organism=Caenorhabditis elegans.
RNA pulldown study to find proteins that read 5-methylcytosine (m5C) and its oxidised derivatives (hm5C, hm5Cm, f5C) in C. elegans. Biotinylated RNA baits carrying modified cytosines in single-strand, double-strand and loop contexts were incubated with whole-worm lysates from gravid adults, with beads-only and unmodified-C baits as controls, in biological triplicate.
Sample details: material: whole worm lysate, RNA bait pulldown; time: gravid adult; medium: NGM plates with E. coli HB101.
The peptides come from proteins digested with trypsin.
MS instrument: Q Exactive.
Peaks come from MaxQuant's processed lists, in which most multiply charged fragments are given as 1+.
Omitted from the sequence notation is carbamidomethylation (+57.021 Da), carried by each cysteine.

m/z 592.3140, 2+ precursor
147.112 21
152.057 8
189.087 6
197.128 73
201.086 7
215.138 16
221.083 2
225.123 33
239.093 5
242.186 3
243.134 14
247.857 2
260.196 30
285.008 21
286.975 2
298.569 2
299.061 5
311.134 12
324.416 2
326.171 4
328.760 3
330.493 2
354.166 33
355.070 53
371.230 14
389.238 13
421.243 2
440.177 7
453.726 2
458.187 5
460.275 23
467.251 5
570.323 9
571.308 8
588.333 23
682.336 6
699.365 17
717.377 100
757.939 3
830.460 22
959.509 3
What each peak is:
ion	m/z
y6	717.377
a2	197.128
b2	225.123
b3	354.166
y2	260.196
y4	460.275
y5	588.333
y7	830.460
y1	147.112
y6-H2O	699.365
int LE-CO	215.138
y3-H2O	371.230
int LE	243.134
y3	389.238
y5-H2O	570.323
y5-NH3	571.308
int AE	201.086
int EQAE	458.187
b4	467.251
a3	326.171
y8	959.509
y2-H2O	242.186
Putative IDs:
- (pyro)-QLEIEQAELK (high)
Molecular formula: C52H86N12O19
Mass error: +0.2 ppm
Intensity explained: 76%
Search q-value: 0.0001
Residues the ladder does not order: Q1-L2